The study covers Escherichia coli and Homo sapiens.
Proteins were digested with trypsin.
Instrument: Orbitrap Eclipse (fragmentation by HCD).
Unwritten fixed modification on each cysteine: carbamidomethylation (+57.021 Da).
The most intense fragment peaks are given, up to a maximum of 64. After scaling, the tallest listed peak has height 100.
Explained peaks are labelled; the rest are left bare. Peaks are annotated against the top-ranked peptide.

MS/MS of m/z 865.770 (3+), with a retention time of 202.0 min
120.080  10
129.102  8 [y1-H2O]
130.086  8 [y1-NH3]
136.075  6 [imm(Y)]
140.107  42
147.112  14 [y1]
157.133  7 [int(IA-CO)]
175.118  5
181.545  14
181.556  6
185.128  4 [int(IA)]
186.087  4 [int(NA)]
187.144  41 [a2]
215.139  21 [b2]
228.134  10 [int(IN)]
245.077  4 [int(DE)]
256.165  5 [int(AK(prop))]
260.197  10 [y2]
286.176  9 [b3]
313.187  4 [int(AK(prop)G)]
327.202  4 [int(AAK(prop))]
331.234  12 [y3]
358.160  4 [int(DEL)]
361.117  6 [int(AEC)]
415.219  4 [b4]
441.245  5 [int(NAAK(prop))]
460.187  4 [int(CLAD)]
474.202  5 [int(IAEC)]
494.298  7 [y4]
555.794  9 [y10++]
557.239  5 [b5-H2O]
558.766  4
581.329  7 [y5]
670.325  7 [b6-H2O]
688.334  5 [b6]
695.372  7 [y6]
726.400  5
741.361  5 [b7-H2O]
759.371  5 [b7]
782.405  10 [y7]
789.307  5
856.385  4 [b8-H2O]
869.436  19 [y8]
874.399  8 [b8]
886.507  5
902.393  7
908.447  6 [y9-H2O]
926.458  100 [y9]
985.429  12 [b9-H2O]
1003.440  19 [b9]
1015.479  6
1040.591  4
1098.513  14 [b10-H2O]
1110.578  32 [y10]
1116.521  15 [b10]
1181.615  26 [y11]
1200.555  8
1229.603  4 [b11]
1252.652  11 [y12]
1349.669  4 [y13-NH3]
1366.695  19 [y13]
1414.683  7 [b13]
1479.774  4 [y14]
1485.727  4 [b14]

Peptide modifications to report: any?
Yes, list propionylation on K15.

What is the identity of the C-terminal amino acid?
K, lysine.

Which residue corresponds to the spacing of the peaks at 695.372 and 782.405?
The gap amounts to 87.033; the matching residue is serine (S) at residue mass 87.032.

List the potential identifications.
1) TIAECLADELINAAK(prop)GSSNSYAIK, probability 90%

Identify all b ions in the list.
b2, b3, b4, b6, b7, b8, b9, b10, b11, b13 and b14.